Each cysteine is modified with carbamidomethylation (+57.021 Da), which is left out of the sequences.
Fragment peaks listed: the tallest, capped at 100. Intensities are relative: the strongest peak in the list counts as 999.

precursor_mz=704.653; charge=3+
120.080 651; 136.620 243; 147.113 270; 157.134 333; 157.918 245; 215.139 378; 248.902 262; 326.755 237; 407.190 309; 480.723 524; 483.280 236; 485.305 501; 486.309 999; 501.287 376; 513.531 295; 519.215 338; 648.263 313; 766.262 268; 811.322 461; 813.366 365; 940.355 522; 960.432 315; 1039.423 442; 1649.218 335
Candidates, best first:
1. SEKDPQQFIVEYEN(+0.98)GDGR	0.80
Precursor neutral mass: 2110.937 Da
Identified fragments:
120.080  imm. F
407.190  b7^2
480.723  b8^2
519.215  y5
648.263  y6
811.322  y7
813.366  b7
940.355  y8
960.432  b8
1039.423  y9

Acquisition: The sample analysed here came from Caenorhabditis elegans. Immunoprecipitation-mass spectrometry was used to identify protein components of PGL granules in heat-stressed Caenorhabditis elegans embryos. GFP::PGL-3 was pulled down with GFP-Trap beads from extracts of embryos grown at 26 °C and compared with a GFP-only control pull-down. Recorded for this sample: material: embryos; treatment: heat stress (26 °C); extract: GFP-Trap immunoprecipitation. enzyme=trypsin. Instrument = Orbitrap Exploris 480; fragmentation = HCD.